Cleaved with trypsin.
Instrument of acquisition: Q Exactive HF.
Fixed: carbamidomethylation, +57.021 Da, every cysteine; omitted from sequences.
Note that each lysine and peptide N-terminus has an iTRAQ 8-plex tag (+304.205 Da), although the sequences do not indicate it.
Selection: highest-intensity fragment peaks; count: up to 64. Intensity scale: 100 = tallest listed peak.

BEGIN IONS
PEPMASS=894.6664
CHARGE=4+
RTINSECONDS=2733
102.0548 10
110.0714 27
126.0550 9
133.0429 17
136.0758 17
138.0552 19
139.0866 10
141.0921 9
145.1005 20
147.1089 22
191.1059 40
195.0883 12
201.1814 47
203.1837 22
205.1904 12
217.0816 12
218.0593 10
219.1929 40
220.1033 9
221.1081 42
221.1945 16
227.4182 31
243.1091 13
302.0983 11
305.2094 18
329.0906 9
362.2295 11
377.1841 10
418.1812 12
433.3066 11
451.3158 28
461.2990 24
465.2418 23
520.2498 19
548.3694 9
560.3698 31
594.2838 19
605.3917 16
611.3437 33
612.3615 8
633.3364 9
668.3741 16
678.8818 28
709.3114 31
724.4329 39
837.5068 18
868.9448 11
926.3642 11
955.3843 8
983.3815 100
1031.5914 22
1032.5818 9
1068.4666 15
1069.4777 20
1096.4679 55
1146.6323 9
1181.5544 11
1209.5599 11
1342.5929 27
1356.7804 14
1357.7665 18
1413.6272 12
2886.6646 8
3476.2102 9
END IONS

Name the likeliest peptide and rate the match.
  CEDCGGLLSEGDNQGCYPLDGHILCK 0.99

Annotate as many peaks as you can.
983.3815 -> b6, 1096.4679 -> b7, 724.4329 -> y3, 611.3437 -> y2, 709.3114 -> b3, 451.3158 -> y1, 678.8818 -> y9(2+), 110.0714 -> immonium H, 465.2418 -> b1, 1031.5914 -> y6, 594.2838 -> b2, 520.2498 -> int PLDGH, 305.2094 -> tag ion, 837.5068 -> y4, 136.0758 -> immonium Y, 133.0429 -> immonium C(cam), 1068.4666 -> a7, 868.9448 -> y12(2+), 1209.5599 -> b8, 302.0983 -> int EGD, 433.3066 -> y1-H2O, 926.3642 -> b5, 1181.5544 -> a8, 102.0548 -> immonium E, 1146.6323 -> y7, 633.3364 -> int PLDGHI, 955.3843 -> a6